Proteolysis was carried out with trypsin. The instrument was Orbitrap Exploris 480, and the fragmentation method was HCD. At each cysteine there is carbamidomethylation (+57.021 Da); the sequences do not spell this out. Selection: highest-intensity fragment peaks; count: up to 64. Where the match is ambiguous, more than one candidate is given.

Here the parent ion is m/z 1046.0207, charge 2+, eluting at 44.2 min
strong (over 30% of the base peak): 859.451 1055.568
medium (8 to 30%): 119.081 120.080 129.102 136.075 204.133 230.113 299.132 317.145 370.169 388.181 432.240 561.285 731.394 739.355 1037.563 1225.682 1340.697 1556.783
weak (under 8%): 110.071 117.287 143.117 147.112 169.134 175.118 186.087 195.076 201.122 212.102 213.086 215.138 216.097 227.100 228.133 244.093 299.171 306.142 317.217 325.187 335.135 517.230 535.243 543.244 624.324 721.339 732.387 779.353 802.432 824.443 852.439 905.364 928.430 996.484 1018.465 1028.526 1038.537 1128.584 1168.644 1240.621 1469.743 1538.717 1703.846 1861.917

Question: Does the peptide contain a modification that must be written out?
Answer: Modifications to report: none.

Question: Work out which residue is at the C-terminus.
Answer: Lysine, K.

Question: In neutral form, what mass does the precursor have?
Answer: A neutral mass of 2090.027 Da follows from (m/z − 1.00728) × 2.

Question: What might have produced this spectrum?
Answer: TQSAFSEDGLPVGAGLEDLGK, probability 99%

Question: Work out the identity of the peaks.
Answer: {"120.08": "imm. F", "129.10": "y(1)-H2O", "147.11": "y(1)", "186.09": "internal GAG", "204.13": "y(2)", "212.10": "b(2)-H2O", "213.09": "b(2)-NH3", "216.10": "internal QS", "228.13": "internal VGA", "230.11": "b(2)", "299.13": "b(3)-H2O", "299.17": "internal GAGL", "306.14": "internal SAF", "317.15": "b(3)", "317.22": "y(3)", "325.19": "internal PVGA", "370.17": "b(4)-H2O", "388.18": "b(4)", "432.24": "y(4)", "535.24": "b(5)", "561.29": "y(5)", "731.39": "y(7)", "802.43": "y(8)", "852.44": "y(17)++", "859.45": "y(9)", "905.36": "b(9)-H2O", "1037.56": "y(11)-H2O", "1038.54": "y(11)-NH3", "1055.57": "y(11)", "1168.64": "y(12)", "1225.68": "y(13)", "1340.70": "y(14)", "1469.74": "y(15)", "1556.78": "y(16)", "1703.85": "y(17)", "1861.92": "y(19)"}

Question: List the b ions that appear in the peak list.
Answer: b2, b3, b4 and b5.

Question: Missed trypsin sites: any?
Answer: Count: 0.